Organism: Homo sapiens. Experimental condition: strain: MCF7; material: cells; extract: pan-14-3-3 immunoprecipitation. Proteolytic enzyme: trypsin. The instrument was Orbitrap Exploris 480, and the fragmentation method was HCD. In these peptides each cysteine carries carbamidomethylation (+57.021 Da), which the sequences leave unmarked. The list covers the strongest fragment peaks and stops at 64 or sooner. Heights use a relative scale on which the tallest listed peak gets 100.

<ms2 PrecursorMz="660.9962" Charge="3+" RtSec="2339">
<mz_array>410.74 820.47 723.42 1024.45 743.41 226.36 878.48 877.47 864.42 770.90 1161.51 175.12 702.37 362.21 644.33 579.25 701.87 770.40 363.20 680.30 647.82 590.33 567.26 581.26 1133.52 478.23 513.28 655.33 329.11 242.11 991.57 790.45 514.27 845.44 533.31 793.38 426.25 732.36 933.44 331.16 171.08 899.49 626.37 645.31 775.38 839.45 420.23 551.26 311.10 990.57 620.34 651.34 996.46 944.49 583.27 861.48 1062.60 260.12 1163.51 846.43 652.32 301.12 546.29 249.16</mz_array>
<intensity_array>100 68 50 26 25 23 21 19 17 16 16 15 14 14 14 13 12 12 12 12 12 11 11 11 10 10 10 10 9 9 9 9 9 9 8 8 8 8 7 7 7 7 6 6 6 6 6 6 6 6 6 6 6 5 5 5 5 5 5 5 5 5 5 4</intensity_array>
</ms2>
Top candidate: SN[-17.0265]GSLHTLACHPPLSPGPR - leaning, 70%
Neutral mass: 1979.967 Da
Interpreted peaks:
| m/z | ion |
|---|---|
| 175.12 | y(1) |
| 426.25 | y(4) |
| 513.28 | y(5) |
| 723.42 | y(7) |
| 362.21 | y(7)^2 |
| 820.47 | y(8) |
| 410.74 | y(8)^2 |
| 651.34 | y(12)^2 |
| 701.87 | y(13)^2 |
| 770.40 | y(14)^2 |
| 329.11 | b(4) |
| 579.25 | b(6) |
| 680.30 | b(7) |
| 793.38 | b(8) |
| 864.42 | b(9) |
| 1024.45 | b(10) |
| 1161.51 | b(11) |
| 581.26 | b(11)^2 |
| 311.10 | b(4)-18 |
| 775.38 | b(8)-18 |
| 301.12 | a(4) |
| 551.26 | a(6) |
| 996.46 | a(10) |
| 1133.52 | a(11) |
| 655.33 | p-17^3 |
| 242.11 | internal SPG |
| 702.37 | y(13)^2 isotope |
| 770.90 | y(14)^2 isotope |